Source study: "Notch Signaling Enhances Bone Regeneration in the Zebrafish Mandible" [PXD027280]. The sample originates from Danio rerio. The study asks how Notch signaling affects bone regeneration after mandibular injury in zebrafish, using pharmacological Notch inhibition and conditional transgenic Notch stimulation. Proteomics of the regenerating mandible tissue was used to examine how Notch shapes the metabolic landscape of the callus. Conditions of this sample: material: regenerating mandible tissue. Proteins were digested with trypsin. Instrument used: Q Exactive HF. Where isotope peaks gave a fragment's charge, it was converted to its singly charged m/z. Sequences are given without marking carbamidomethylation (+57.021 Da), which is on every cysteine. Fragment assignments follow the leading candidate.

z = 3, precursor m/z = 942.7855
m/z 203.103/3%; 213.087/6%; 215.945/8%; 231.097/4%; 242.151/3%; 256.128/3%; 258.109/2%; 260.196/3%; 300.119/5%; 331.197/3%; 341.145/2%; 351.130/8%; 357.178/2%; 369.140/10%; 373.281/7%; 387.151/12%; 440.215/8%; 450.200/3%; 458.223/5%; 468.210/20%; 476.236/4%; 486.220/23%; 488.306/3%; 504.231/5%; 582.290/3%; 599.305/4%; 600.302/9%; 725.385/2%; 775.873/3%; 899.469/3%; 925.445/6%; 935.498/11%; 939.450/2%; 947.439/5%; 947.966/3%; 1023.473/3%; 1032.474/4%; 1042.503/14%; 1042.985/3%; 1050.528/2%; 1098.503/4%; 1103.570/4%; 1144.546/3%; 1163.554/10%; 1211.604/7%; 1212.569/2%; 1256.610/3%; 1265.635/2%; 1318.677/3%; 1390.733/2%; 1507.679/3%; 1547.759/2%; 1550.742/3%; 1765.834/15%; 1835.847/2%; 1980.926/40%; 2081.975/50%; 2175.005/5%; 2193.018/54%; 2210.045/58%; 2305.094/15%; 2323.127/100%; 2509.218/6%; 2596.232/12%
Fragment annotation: 260.196 (y_2) | 373.281 (y_3) | 488.306 (y_4) | 1103.570 (y_9) | 1390.733 (y_12) | 1550.742 (y_13) | 775.873 (y_13^2+) | 1765.834 (y_15) | 947.439 (y_16^2+) | 1980.926 (y_17) | 2081.975 (y_18) | 2210.045 (y_19) | 2323.127 (y_20) | 1211.604 (y_21^2+) | 2509.218 (y_22) | 2596.232 (y_23) | 231.097 (b_2) | 504.231 (b_5) | 1032.474 (y_18-H2O^2+) | 2193.018 (y_19-NH3) | 2305.094 (y_20-H2O) | 213.087 (b_2-H2O) | 300.119 (b_3-H2O) | 387.151 (b_4-H2O) | 486.220 (b_5-H2O) | 599.305 (b_6-H2O) | 203.103 (a_2) | 476.236 (a_5) | 242.151 (internal IQ) | 258.109 (internal QE) | 458.223 (internal LSQE)
Likeliest peptide: ETSSVIQTSQSQCSSLSQERDDLLK (0.99)
Matched intensity: 74%
Taxon: Danio rerio
Neutral mass: 2825.335 Da
Residues whose order the peaks leave open: E1-T2, S11-Q12, S14-L16, S17-D21, L24-K25